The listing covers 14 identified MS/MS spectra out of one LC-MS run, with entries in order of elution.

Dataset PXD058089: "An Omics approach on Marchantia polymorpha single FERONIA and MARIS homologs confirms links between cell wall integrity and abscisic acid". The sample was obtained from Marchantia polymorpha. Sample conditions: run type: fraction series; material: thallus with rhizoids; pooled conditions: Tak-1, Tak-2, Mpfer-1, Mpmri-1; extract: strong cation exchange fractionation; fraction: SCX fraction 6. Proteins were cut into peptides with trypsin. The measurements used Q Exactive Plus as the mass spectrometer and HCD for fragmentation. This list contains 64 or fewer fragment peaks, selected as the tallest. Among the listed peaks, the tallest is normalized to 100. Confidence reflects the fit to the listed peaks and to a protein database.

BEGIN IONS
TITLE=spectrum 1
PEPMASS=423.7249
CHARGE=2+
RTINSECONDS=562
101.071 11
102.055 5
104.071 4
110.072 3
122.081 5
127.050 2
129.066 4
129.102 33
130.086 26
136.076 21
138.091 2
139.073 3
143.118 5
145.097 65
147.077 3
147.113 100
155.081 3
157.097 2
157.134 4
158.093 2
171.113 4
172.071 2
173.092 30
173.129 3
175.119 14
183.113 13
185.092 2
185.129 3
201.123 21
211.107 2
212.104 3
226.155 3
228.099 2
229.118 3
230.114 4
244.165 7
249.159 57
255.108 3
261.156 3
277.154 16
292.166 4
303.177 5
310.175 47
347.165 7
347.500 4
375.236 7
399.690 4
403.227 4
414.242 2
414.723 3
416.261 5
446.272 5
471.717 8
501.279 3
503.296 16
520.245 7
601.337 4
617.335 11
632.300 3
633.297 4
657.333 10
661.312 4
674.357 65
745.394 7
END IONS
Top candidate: TAGNGASLR
Certainty: near certain
Next best: none
Chemical formula: C33H59N13O13
Calculated mass: 845.4355 Da
Backbone bonds with an ion: 7 of 8
Measured neutral mass: 845.435 Da
What each peak is: y1 +R = 175.119 | y3 +SL = 375.236 | y4 +A = 446.272 | y5 +G = 503.296 | y6 +N = 617.335 | y7 +G = 674.357 | y8 +A = 745.394 | b2 +TA = 173.092 | b3 +G = 230.114 | y1-NH3 = 158.093 | y7-NH3 = 657.333 | b2-H2O = 155.081 | b3-H2O = 212.104 | a2 = 145.097 | prec-H2O++ = 414.723

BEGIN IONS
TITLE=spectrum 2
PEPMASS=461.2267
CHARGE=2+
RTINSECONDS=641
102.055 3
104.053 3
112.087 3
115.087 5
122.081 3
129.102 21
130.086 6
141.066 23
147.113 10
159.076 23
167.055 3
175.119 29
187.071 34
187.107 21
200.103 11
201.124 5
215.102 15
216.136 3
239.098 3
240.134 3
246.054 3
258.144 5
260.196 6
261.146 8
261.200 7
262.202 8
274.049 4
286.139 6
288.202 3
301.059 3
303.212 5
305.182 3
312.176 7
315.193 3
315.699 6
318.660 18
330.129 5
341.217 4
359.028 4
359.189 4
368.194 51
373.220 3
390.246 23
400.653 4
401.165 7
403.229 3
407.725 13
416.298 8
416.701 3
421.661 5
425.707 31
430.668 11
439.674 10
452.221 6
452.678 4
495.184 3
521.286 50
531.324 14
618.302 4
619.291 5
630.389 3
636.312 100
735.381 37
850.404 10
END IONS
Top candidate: ADVDMSKR
Certainty: near certain
Next best: none
Chemical formula: C36H64N12O14S
Calculated mass: 920.4386 Da
Backbone bonds with an ion: 7 of 7
Measured neutral mass: 920.439 Da
What each peak is: y1 +R = 175.119 | y2 +K = 303.212 | y3 +S = 390.246 | y4 +M = 521.286 | y4++ = 261.146 | y5 +D = 636.312 | y5++ = 318.660 | y6 +V = 735.381 | y6++ = 368.194 | y7 +D = 850.404 | y7++ = 425.707 | b2 +AD = 187.071 | b3 +V = 286.139 | b4 +D = 401.165 | y3-NH3 = 373.220 | y5-H2O = 618.302 | y5-NH3 = 619.291 | y6-H2O++ = 359.189 | y7-H2O++ = 416.701 | a2 = 159.076 | a3 = 258.144 | prec-H2O++ = 452.221 | internal DV-CO = 187.107 | internal DV = 215.102 | internal DVD = 330.129 | immonium M = 104.053 | immonium R-NH3 = 112.087

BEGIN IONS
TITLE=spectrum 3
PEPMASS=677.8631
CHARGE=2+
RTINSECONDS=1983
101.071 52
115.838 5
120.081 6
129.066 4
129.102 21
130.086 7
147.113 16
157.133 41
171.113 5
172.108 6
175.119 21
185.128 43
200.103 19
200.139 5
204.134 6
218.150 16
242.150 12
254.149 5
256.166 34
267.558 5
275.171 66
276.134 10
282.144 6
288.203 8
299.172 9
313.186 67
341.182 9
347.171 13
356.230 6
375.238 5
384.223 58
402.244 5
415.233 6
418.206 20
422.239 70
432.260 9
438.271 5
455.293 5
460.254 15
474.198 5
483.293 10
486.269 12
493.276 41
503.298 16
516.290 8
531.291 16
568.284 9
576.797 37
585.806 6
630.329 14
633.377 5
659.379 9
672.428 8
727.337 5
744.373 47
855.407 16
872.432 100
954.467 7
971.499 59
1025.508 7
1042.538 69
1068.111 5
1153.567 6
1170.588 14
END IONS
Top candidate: ALQAVQNNNNIR
Certainty: near certain
Next best: none
Chemical formula: C55H95N21O19
Calculated mass: 1353.7113 Da
Backbone bonds with an ion: 10 of 11
Measured neutral mass: 1353.712 Da
What each peak is: y1 +R = 175.119 | y2 +I = 288.203 | y3 +N = 402.244 | y4 +N = 516.290 | y5 +N = 630.329 | y6 +N = 744.373 | y7 +Q = 872.432 | y8 +V = 971.499 | y9 +A = 1042.538 | y10 +Q = 1170.588 | y10++ = 585.806 | b2 +AL = 185.128 | b3 +Q = 313.186 | b4 +A = 384.223 | b5 +V = 483.293 | y6-NH3 = 727.337 | y7-NH3 = 855.407 | y8-NH3 = 954.467 | y9-NH3 = 1025.508 | y10-NH3 = 1153.567 | a2 = 157.133 | a4 = 356.230 | a5 = 455.293 | internal AV = 171.113 | internal QA-CO = 172.108 | internal QA = 200.103 | internal LQ = 242.150 | internal QAV = 299.172 | immonium Q = 101.071

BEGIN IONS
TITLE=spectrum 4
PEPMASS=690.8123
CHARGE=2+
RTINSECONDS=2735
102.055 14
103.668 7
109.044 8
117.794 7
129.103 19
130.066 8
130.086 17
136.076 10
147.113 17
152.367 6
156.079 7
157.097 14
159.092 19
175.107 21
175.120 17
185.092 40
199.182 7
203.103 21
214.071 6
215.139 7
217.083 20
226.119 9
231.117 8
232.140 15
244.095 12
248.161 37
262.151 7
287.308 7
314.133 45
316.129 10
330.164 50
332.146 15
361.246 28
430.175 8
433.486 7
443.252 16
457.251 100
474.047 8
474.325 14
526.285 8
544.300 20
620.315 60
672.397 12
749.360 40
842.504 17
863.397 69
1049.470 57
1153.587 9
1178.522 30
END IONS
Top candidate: TTEWNEYPQGR
Certainty: near certain
Next best: none
Chemical formula: C60H85N17O21
Calculated mass: 1379.6106 Da
Backbone bonds with an ion: 8 of 10
Measured neutral mass: 1379.610 Da
What each peak is: y1 +R = 175.120 | y2 +G = 232.140 | y4 +PQ = 457.251 | y5 +Y = 620.315 | y6 +E = 749.360 | y7 +N = 863.397 | y8 +W = 1049.470 | y9 +E = 1178.522 | b2 +TT = 203.103 | b3 +E = 332.146 | b2-H2O = 185.092 | b3-H2O = 314.133 | a2 = 175.107 | internal PQ = 226.119 | internal NE = 244.095 | internal EW = 316.129 | internal EWN = 430.175 | immonium E = 102.055 | immonium Y = 136.076 | immonium W = 159.092

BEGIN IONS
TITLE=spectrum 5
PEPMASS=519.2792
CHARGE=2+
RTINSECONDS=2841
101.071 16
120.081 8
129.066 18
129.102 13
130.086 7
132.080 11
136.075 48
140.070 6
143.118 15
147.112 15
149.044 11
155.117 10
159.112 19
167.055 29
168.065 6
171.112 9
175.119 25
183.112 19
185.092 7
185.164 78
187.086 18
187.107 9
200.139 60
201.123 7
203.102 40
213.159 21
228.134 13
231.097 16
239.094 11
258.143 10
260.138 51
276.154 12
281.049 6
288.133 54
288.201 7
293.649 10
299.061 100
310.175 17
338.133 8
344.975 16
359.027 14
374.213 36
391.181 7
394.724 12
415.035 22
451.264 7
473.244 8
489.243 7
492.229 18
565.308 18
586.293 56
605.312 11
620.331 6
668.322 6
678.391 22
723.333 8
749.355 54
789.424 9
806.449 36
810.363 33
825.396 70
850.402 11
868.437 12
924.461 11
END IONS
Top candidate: LVGYITDEK
Certainty: near certain
Next best: none
Chemical formula: C47H76N10O16
Calculated mass: 1036.5441 Da
Backbone bonds with an ion: 7 of 8
Measured neutral mass: 1036.544 Da
What each peak is: y1 +K = 147.112 | y2 +E = 276.154 | y3 +D = 391.181 | y4 +T = 492.229 | y5 +I = 605.312 | y7 +GY = 825.396 | y8 +V = 924.461 | b2 +LV = 213.159 | y1-H2O = 129.102 | y1-NH3 = 130.086 | y2-H2O = 258.143 | a2 = 185.164 | immonium Y = 136.075
Another precursor seems to contribute: TWYPDAGAR [z=2] - y1 = 175.119 | b2 = 288.133 | y4 = 374.213 | y5 = 489.243 | y6 = 586.293 | y7 = 749.355

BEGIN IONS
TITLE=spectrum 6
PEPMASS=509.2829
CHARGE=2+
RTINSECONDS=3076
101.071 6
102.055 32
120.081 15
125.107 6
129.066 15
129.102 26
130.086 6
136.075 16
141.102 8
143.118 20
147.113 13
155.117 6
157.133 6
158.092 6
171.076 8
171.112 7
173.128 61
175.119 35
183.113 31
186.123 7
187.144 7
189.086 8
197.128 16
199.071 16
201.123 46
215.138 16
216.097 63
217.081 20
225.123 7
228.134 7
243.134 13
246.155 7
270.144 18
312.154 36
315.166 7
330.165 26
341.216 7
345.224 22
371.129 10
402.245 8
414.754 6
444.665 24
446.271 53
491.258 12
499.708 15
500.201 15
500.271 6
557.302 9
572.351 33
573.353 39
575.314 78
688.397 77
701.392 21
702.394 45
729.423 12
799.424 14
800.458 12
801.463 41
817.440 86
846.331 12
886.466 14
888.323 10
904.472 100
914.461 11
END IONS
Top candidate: LSELETGLR
Certainty: near certain
Next best: none
Chemical formula: C43H76N12O16
Calculated mass: 1016.5502 Da
Backbone bonds with an ion: 7 of 8
Measured neutral mass: 1016.551 Da
What each peak is: y1 +R = 175.119 | y3 +GL = 345.224 | y4 +T = 446.271 | y5 +E = 575.314 | y6 +L = 688.397 | y7 +E = 817.440 | y8 +S = 904.472 | b2 +LS = 201.123 | b3 +E = 330.165 | y1-NH3 = 158.092 | y5-H2O = 557.302 | y7-H2O = 799.424 | y8-H2O = 886.466 | b2-H2O = 183.113 | b3-H2O = 312.154 | a2 = 173.128 | prec-H2O++ = 500.271 | internal GL-CO = 143.118 | internal GL = 171.112 | internal SE-CO = 189.086 | internal SE-H2O = 199.071 | internal EL-CO = 215.138 | internal SE = 217.081 | internal EL-H2O = 225.123 | internal EL = 243.134 | immonium E = 102.055

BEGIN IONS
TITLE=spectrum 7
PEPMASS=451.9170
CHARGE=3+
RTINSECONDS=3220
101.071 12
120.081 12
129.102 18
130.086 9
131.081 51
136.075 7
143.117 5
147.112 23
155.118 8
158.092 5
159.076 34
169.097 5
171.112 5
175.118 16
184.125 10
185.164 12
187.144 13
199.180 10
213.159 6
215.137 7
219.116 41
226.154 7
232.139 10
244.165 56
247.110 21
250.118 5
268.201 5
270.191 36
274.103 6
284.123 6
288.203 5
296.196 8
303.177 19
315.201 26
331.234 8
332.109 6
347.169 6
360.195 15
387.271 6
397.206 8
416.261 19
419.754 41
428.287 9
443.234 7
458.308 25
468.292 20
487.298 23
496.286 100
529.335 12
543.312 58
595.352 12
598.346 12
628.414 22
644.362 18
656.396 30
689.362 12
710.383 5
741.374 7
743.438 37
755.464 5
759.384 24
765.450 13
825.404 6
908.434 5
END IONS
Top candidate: RLPEVDDTIAPK
Certainty: near certain
Next best: none
Chemical formula: C59H100N16O20
Calculated mass: 1352.7300 Da
Backbone bonds with an ion: 10 of 11
Measured neutral mass: 1352.729 Da
What each peak is: y1 +K = 147.112 | y2 +P = 244.165 | y3 +A = 315.201 | y4 +I = 428.287 | y5 +T = 529.335 | y6 +D = 644.362 | y7 +D = 759.384 | b2 +RL = 270.191 | b3++ +P = 184.125 | b4 +E = 496.286 | b5 +V = 595.352 | b6 +D = 710.383 | b7 +D = 825.404 | y1-H2O = 129.102 | y1-NH3 = 130.086 | y2-H2O = 226.154 | y7-H2O = 741.374 | b3-H2O++ = 175.118 | b8-H2O = 908.434 | a4 = 468.292 | internal DDT = 332.109
Another precursor seems to contribute: M(+15.99)VIPDALK [z=2] - b2 = 247.110 | y3 = 331.234 | b3 = 360.195 | y5 = 543.312 | y6 = 656.396 | y7 = 755.464

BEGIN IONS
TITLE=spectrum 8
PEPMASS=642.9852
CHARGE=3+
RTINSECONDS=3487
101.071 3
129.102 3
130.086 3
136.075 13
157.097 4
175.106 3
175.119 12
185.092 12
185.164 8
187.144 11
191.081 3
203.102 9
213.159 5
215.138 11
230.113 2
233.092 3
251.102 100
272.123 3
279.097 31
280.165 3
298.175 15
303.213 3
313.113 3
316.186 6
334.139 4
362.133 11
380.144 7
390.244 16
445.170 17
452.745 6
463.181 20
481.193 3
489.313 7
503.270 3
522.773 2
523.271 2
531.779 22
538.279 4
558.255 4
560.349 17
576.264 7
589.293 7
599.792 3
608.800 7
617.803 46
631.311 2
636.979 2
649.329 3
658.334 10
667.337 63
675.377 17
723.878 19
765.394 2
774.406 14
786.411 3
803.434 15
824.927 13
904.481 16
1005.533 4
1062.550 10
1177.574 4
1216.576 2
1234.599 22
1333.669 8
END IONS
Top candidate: DYTTIVGDGTTQDAVSKR
Certainty: near certain
Next best: none
Chemical formula: C80H131N23O32
Calculated mass: 1925.9330 Da
Backbone bonds with an ion: 16 of 17
Measured neutral mass: 1925.934 Da
What each peak is: y1 +R = 175.119 | y2 +K = 303.213 | y3 +S = 390.244 | y4 +V = 489.313 | y5 +A = 560.349 | y6 +D = 675.377 | y7 +Q = 803.434 | y8 +T = 904.481 | y8++ = 452.745 | y9 +T = 1005.533 | y9++ = 503.270 | y10 +G = 1062.550 | y10++ = 531.779 | y11 +D = 1177.574 | y11++ = 589.293 | y12 +G = 1234.599 | y12++ = 617.803 | y13 +V = 1333.669 | y13++ = 667.337 | y14++ +I = 723.878 | y15++ +T = 774.406 | y16++ +T = 824.927 | b2 +DY = 279.097 | b3 +T = 380.144 | b4 +T = 481.193 | y7-NH3 = 786.411 | y10-H2O++ = 522.773 | y10-NH3++ = 523.271 | y12-H2O++ = 608.800 | y13-H2O++ = 658.334 | y15-H2O++ = 765.394 | b3-H2O = 362.133 | b4-H2O = 463.181 | b5-H2O = 576.264 | a2 = 251.102 | prec-H2O+++ = 636.979 | internal VG-CO = 129.102 | internal VG = 157.097 | internal TT-CO = 175.106 | internal TT-H2O = 185.092 | internal IV-CO = 185.164 | internal TI-CO = 187.144 | internal TT = 203.102 | internal IV = 213.159 | internal TI = 215.138 | internal TQ = 230.113 | internal VGD = 272.123 | internal TTI-H2O = 298.175 | internal TTI = 316.186 | immonium Q = 101.071 | immonium Y = 136.075

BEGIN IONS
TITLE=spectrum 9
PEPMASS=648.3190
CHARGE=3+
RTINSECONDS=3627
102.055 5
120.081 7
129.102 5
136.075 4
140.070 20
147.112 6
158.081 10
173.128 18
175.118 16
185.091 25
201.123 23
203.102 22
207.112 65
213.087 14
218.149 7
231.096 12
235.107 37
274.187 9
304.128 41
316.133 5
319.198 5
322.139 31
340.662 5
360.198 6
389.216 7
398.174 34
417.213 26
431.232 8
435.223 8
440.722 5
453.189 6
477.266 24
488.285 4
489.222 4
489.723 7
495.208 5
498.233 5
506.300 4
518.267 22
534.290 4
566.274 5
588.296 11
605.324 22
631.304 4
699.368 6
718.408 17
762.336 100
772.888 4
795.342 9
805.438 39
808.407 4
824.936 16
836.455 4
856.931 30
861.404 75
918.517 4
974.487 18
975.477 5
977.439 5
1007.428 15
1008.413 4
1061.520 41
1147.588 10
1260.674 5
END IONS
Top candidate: ETPAM(+15.99)HINDLSLQGTTAK
Certainty: very likely
Next best: none
Chemical formula: C81H135N23O30S
Calculated mass: 1941.9466 Da
Backbone bonds with an ion: 14 of 17
Measured neutral mass: 1941.935 Da
What each peak is: y1 +K = 147.112 | y2 +A = 218.149 | y3 +T = 319.198 | y5 +GT = 477.266 | y6 +Q = 605.324 | y7 +L = 718.408 | y8 +S = 805.438 | y9 +L = 918.517 | y11 +ND = 1147.588 | y12 +I = 1260.674 | y13++ +H = 699.368 | y14++ +M(+15.99) = 772.888 | y15++ +A = 808.407 | y16++ +P = 856.931 | b2 +ET = 231.096 | y1-H2O = 129.102 | y2-NH3 = 201.123 | y6-NH3 = 588.296 | y16-CH4SO++ = 824.936 | b2-H2O = 213.087 | b9-H2O = 1007.428 | b9-NH3 = 1008.413 | a1 = 102.055 | a2 = 203.102 | internal PAM(+15.99) = 316.133 | internal PAM(+15.99)H = 453.189 | internal PAM(+15.99)HI = 566.274

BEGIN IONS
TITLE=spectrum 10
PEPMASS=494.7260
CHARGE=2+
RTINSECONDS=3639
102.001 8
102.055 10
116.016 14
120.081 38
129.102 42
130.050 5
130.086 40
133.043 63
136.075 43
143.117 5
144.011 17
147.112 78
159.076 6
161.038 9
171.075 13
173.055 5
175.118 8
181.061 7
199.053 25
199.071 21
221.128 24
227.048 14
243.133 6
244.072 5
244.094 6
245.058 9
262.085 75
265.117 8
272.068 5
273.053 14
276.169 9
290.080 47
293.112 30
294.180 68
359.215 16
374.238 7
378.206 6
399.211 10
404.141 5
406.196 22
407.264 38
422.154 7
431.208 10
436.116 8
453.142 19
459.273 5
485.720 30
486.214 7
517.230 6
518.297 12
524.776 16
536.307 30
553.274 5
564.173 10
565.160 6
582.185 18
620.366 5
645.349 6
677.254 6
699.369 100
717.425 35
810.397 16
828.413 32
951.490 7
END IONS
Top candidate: C(+57.02)EYELFK
Certainty: near certain
Next best: none
Chemical formula: C45H65N9O14S
Calculated mass: 987.4372 Da
Backbone bonds with an ion: 6 of 6
Measured neutral mass: 987.437 Da
What each peak is: y1 +K = 147.112 | y2 +F = 294.180 | y3 +L = 407.264 | y4 +E = 536.307 | y5 +Y = 699.369 | y6 +E = 828.413 | b2 +C(+57.02)E = 290.080 | b3 +Y = 453.142 | b4 +E = 582.185 | y1-H2O = 129.102 | y1-NH3 = 130.086 | y2-H2O = 276.169 | y4-H2O = 518.297 | y6-H2O = 810.397 | y6-NH3++ = 406.196 | b2-H2O = 272.068 | b4-H2O = 564.173 | b5-H2O = 677.254 | a1 = 133.043 | a2 = 262.085 | prec-H2O++ = 485.720 | prec-NH3++ = 486.214 | internal EL = 243.133 | internal EY-CO = 265.117 | internal EY = 293.112 | internal EYE = 422.154 | immonium E = 102.055 | immonium F = 120.081 | immonium Y = 136.075

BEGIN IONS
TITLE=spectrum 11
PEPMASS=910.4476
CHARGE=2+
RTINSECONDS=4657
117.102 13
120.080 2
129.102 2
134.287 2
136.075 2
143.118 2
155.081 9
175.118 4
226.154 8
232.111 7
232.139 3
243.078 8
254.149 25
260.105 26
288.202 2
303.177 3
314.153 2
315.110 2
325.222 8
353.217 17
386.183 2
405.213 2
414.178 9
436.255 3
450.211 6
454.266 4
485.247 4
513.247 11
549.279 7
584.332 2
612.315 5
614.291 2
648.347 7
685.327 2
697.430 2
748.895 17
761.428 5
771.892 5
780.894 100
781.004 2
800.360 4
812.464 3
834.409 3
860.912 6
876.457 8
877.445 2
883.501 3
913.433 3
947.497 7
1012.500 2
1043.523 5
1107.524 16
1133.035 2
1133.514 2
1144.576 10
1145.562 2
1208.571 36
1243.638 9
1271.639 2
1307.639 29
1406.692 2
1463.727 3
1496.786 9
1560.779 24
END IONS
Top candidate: VC(+57.02)PGVVTC(+57.02)ADIVVM(+15.99)AGR
Certainty: near certain
Next best: none
Chemical formula: C75H130N22O24S3
Calculated mass: 1818.8790 Da
Backbone bonds with an ion: 16 of 16
Measured neutral mass: 1818.881 Da
What each peak is: y1 +R = 175.118 | y2 +G = 232.139 | y3 +A = 303.177 | y4 +M(+15.99) = 450.211 | y5 +V = 549.279 | y6 +V = 648.347 | y7 +I = 761.428 | y8 +D = 876.457 | y9 +A = 947.497 | y10 +C(+57.02) = 1107.524 | y11 +T = 1208.571 | y12 +V = 1307.639 | y14 +GV = 1463.727 | y15 +P = 1560.779 | y15++ = 780.894 | y16++ +C(+57.02) = 860.912 | b2 +VC(+57.02) = 260.105 | b4 +PG = 414.178 | b5 +V = 513.247 | b6 +V = 612.315 | y7-CH4SO = 697.430 | y8-CH4SO = 812.464 | y9-CH4SO = 883.501 | y10-CH4SO = 1043.523 | y11-CH4SO = 1144.576 | y12-CH4SO = 1243.638 | y15-CH4SO = 1496.786 | y15-CH4SO++ = 748.895 | y15-H2O++ = 771.892 | a2 = 232.111 | a4 = 386.183 | internal PG = 155.081 | internal PGV = 254.149 | internal C(+57.02)PG = 315.110 | internal PGVV = 353.217 | internal PGVVT = 454.266 | internal PGVVTC(+57.02) = 614.291

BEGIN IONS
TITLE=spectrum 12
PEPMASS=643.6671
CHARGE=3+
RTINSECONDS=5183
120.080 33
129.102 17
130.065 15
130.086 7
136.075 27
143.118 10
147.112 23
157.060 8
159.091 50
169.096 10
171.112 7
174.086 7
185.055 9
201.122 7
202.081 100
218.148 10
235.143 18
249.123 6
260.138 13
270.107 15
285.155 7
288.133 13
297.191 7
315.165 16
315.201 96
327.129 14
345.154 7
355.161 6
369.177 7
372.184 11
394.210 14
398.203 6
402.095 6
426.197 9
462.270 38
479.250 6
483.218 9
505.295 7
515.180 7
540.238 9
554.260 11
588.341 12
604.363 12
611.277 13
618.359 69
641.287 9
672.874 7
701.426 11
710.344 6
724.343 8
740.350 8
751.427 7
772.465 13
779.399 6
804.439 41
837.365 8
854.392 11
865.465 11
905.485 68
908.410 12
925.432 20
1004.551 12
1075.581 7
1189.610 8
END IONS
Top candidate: SNIGPGDVNAVTWGVFPAK
Certainty: near certain
Next best: none
Chemical formula: C88H133N23O26
Calculated mass: 1927.9792 Da
Backbone bonds with an ion: 14 of 18
Measured neutral mass: 1927.979 Da
What each peak is: y1 +K = 147.112 | y2 +A = 218.148 | y3 +P = 315.201 | y4 +F = 462.270 | y6 +GV = 618.359 | y7 +W = 804.439 | y8 +T = 905.485 | y9 +V = 1004.551 | y10 +A = 1075.581 | y11 +N = 1189.610 | y15++ = 779.399 | b2 +SN = 202.081 | b3 +I = 315.165 | b4 +G = 372.184 | b7 +PGD = 641.287 | b8 +V = 740.350 | b9 +N = 854.392 | b10 +A = 925.432 | y1-H2O = 129.102 | y1-NH3 = 130.086 | y2-NH3 = 201.122 | y3-H2O = 297.191 | y7-NH3++ = 394.210 | b2-NH3 = 185.055 | b4-NH3 = 355.161 | b9-NH3 = 837.365 | b10-NH3 = 908.410 | a2 = 174.086 | internal IG-CO = 143.118 | internal PA = 169.096 | internal IG = 171.112 | internal TW-CO = 260.138 | internal PGD = 270.107 | internal NIG = 285.155 | internal TW = 288.133 | internal GPGD = 327.129 | internal TWG = 345.154 | internal PGDV = 369.177 | internal PGDVN = 483.218 | immonium F = 120.080 | immonium W = 159.091

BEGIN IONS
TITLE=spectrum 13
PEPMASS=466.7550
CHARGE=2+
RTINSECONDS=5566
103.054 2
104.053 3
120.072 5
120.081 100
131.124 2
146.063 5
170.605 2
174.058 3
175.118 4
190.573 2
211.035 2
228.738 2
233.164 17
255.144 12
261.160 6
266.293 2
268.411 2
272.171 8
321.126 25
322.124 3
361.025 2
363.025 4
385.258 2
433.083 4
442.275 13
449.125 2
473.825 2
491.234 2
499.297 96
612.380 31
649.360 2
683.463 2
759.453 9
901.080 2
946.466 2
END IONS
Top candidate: (+42.01)-MFLGGLPR
Certainty: near certain
Next best: none
Chemical formula: C43H69N11O10S
Calculated mass: 931.4950 Da
Backbone bonds with an ion: 7 of 7
Measured neutral mass: 931.495 Da
What each peak is: y1 +R = 175.118 | y2 +P = 272.171 | y3 +L = 385.258 | y4 +G = 442.275 | y5 +G = 499.297 | y6 +L = 612.380 | y7 +F = 759.453 | b1 +(+42.01)-M = 174.058 | b2 +F = 321.126 | b4 +LG = 491.234 | y2-NH3 = 255.144 | a1 = 146.063 | internal FL-CO = 233.164 | internal FL = 261.160 | immonium M = 104.053 | immonium F = 120.081

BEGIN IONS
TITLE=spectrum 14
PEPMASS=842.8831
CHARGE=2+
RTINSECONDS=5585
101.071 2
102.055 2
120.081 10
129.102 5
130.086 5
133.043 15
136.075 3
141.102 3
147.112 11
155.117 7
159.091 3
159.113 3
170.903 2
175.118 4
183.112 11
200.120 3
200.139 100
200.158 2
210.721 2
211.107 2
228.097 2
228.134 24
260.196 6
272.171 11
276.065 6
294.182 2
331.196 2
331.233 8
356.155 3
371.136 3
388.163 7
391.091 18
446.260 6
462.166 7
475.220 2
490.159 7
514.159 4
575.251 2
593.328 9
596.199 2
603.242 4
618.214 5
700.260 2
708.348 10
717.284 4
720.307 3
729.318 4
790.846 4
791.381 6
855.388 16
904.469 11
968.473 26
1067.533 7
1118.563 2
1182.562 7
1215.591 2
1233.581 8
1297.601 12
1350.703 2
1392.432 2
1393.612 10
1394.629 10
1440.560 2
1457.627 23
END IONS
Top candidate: NIC(+57.02)DDVLM(+15.99)DFDALK
Certainty: near certain
Next best: none
Chemical formula: C71H113N17O26S2
Calculated mass: 1683.7484 Da
Backbone bonds with an ion: 12 of 13
Measured neutral mass: 1683.752 Da
What each peak is: y1 +K = 147.112 | y2 +L = 260.196 | y3 +A = 331.233 | y4 +D = 446.260 | y5 +F = 593.328 | y6 +D = 708.348 | y7 +M(+15.99) = 855.388 | y8 +L = 968.473 | y9 +V = 1067.533 | y10 +D = 1182.562 | y11 +D = 1297.601 | y12 +C(+57.02) = 1457.627 | y12++ = 729.318 | b2 +NI = 228.134 | b3 +C(+57.02) = 388.163 | b5 +DD = 618.214 | b6 +V = 717.284 | y1-H2O = 129.102 | y1-NH3 = 130.086 | y8-CH4SO = 904.469 | y10-CH4SO = 1118.563 | y12-H2O++ = 720.307 | b2-NH3 = 211.107 | b3-NH3 = 371.136 | b6-NH3 = 700.260 | a2 = 200.139 | internal C(+57.02)D = 276.065 | internal C(+57.02)DD = 391.091 | internal DVLM(+15.99) = 475.220 | internal C(+57.02)DDV = 490.159 | immonium F = 120.081 | immonium C(cam) = 133.043